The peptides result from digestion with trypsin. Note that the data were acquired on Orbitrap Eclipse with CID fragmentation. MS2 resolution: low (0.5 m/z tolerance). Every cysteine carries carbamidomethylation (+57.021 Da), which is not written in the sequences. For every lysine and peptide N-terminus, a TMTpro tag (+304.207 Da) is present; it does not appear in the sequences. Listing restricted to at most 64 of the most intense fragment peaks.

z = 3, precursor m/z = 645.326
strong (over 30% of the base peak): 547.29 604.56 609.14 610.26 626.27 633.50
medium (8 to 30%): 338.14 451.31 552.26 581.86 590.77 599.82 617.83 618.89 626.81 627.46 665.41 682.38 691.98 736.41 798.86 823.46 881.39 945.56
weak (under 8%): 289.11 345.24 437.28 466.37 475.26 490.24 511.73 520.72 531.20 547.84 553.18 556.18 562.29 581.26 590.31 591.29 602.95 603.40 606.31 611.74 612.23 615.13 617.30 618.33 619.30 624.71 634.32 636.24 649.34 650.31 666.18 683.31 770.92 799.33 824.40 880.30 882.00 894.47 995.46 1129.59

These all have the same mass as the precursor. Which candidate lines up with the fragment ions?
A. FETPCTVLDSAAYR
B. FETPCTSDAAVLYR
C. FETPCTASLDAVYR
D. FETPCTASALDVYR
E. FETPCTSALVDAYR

Result: D, FETPCTASALDVYR.

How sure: 99%
Annotated peaks:
* 338.14 = y2
* 437.28 = y3
* 552.26 = y4
* 665.41 = y5
* 736.41 = y6
* 823.46 = y7
* 894.47 = y8
* 995.46 = y9
* 626.81 = y11^2
* 581.26 = b2
* 682.38 = b3
* 599.82 = b8^2
* 691.98 = b10^2
* 798.86 = b12^2
* 617.83 = y11-18^2
* 547.29 = b7-18^2
* 590.77 = b8-18^2
* 553.18 = y4+i
* 683.31 = b3+i
* 824.40 = y7+i